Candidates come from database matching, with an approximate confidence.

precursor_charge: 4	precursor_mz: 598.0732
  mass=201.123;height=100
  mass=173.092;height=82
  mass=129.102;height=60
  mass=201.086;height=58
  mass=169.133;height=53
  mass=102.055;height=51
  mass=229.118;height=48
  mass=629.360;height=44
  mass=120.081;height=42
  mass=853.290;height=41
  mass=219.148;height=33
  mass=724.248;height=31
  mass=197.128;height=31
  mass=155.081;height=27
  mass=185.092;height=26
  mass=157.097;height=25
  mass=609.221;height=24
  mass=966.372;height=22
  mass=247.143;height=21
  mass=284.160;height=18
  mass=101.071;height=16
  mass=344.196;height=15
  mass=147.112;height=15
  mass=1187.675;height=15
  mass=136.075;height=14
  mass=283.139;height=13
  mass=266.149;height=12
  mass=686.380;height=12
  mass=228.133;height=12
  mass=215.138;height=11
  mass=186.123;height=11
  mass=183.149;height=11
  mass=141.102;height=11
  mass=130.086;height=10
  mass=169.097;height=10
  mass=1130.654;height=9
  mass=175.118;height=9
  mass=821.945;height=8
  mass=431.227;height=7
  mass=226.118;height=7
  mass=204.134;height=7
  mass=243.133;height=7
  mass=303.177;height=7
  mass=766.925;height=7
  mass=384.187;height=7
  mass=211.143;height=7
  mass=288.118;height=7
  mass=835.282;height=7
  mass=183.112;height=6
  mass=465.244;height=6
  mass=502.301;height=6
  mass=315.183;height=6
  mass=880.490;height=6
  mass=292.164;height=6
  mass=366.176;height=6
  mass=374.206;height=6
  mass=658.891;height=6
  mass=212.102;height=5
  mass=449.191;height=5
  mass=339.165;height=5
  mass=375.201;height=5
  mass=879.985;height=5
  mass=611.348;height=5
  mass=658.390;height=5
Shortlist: {"AESPVFVQTDKPIYK(cam)PGQTVK": "very low, 30%", "AESPVFVQTDK(cam)PIYKPGQTVK": "very low, 10%"}
Peak annotations, assuming the first: immonium Q 101.071 | immonium E 102.055 | immonium F 120.081 | y1-H2O 129.102 | y1-NH3 130.086 | immonium Y 136.075 | y1 147.112 | a2 173.092 | b2 201.086 | SPV-H2O internal 266.149 | PGQ internal 283.139 | SPV internal 284.160 | b3 288.118 | y6++ 315.183 | PVF internal 344.196 | PIY internal 374.206 | FVQ internal 375.201 | PGQT internal 384.187 | SPVF internal 431.227 | KPIY internal 502.301 | y6-H2O 611.348 | y6 629.360 | y11++ 658.390 | y11++ M+1 658.891 | y14-NH3++ 821.945 | y15++ 879.985 | y15++ M+1 880.490 | y10 1187.675

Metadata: Source species: Rattus norvegicus. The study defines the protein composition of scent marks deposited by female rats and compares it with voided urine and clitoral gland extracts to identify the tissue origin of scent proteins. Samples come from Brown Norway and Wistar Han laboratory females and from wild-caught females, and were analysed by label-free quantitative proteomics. The sample: method: nanoLC-MS/MS, data-dependent acquisition, label-free. The peptides result from digestion with trypsin.